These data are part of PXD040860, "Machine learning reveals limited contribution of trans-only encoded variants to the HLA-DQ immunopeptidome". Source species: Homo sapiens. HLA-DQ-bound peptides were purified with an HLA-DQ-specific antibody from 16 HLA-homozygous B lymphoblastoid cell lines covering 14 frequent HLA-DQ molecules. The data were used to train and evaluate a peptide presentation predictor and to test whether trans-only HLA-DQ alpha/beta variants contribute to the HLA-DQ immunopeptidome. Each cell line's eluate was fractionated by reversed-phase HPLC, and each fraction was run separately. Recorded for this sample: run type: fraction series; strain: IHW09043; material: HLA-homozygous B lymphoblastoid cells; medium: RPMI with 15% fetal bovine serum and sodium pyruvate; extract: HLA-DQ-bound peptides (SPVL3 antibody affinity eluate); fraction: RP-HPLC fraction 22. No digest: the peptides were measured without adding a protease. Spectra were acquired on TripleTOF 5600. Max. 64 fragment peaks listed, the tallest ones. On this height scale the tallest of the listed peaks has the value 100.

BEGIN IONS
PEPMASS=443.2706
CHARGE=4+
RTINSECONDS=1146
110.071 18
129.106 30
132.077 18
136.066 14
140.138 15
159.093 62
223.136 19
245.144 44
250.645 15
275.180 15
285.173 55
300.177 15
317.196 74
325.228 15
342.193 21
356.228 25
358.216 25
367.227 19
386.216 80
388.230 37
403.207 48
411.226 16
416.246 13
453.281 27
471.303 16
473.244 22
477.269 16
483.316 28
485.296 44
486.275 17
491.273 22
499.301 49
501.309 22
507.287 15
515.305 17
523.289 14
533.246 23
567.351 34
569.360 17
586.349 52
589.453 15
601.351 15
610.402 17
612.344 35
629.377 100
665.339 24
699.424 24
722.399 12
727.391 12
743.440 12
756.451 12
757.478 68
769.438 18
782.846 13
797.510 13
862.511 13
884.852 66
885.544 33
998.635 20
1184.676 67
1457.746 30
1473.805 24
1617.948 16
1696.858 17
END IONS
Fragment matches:
immonium W: 159.093
y(3): 317.196
a(3): 358.216
b(3): 386.216
y(4): 388.230
a(4): 471.303
b(12)+++: 485.296
b(4): 499.301
y(5): 501.309
y(6)-NH3: 612.344
y(6): 629.377
y(7): 757.478
y(9): 998.635
Candidates, best first:
* RTQLSWLKKQLAAAR (99%)
Elemental formula: C79H136N26O20 | Theoretical neutral mass: 1769.0424 Da | Mass error: +6.1 ppm | Intensity explained: 35% | Backbone bonds with an ion: 8 of 14 | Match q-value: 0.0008